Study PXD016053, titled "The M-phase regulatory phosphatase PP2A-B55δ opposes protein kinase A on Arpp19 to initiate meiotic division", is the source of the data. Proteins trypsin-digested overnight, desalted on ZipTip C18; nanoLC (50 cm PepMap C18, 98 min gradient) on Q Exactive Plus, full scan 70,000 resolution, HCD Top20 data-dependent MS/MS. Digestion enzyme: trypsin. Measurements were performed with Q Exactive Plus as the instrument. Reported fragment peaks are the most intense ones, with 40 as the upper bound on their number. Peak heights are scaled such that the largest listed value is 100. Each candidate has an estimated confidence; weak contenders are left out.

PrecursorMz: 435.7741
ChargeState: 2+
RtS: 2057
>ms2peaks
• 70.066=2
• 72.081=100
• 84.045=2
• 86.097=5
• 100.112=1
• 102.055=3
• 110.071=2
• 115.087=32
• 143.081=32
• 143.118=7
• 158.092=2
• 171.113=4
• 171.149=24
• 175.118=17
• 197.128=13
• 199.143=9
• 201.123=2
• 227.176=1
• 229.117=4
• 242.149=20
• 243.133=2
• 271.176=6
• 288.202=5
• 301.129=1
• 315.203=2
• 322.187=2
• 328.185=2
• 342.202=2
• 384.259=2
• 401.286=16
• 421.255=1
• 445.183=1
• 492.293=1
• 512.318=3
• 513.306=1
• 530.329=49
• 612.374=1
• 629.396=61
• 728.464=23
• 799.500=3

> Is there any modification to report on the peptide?
Modifications to report: none.

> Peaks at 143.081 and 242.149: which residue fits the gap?
Between the peaks lies a gap of 99.068, matching valine (V), for which the residue mass is 99.068.

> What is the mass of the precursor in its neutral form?
Computed: 869.534 Da. Method: (m/z − 1.00728) × 2.

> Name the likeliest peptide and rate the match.
AAVVEILR
How sure: very high
Other candidates: none

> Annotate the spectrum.
72.081 (immonium V), 84.045 (immonium E-H2O), 86.097 (immonium L/I), 102.055 (immonium E), 115.087 (a2), 143.081 (b2), 143.118 (int(AV-CO)), 158.092 (y1-NH3), 171.113 (int(AV)), 171.149 (int(VV-CO)), 175.118 (y1), 199.143 (int(VV)), 201.123 (int(VE-CO)), 227.176 (int(IL)), 229.117 (int(VE)), 242.149 (b3), 243.133 (int(EI)), 271.176 (y2-NH3), 288.202 (y2), 315.203 (y5^2), 328.185 (int(VVE)), 342.202 (int(VEI)), 384.259 (y3-NH3), 401.286 (y3), 512.318 (y4-H2O), 513.306 (y4-NH3), 530.329 (y4), 612.374 (y5-NH3), 629.396 (y5), 728.464 (y6), 799.500 (y7)

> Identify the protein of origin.
E1 ubiquitin-activating enzyme (uba1.L, Q6P285), residues 787 to 794; number of other genes with the same peptide: 4.